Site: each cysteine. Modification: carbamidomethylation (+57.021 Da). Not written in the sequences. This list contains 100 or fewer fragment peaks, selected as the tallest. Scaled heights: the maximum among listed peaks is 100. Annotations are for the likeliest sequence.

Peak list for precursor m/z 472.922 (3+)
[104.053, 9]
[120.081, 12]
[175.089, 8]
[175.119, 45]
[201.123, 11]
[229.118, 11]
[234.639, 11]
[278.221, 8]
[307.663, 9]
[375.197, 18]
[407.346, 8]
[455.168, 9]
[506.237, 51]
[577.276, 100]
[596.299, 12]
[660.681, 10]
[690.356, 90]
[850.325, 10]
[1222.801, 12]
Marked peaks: 104.053 [immonium M], 175.119 [y1], 201.123 [a2], 229.118 [b2], 375.197 [y3], 506.237 [y4], 577.276 [y5], 596.299 [b6-H2O], 690.356 [y6]
Peptide call: LDAVNTLLAMAER (0.99)
Modified residues: none | Elemental formula: C60H105N17O20S | Calculated mass: 1415.7442 Da | Share of listed intensity explained: 78% | From protein: Myoferlin (MYOF, Q9NZM1) | Protein positions: 654-666 | Measured neutral mass: 1415.744 Da | Order taken from the database: L1-D2, A3-L7, A11-E12

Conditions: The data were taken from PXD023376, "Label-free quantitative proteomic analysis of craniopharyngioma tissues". Organism: Homo sapiens. Frozen tumor tissue digested with trypsin; label-free nanoLC-MS/MS on Ultimate 3000 RSLC with EASY-Spray C18 50 cm column coupled to Q Exactive Plus, data-dependent top-15 HCD acquisition. Recorded for this sample: material: tumor tissue; clinical group: papillary craniopharyngioma. Proteins were digested with trypsin. Instrument = Q Exactive Plus; fragmentation = HCD.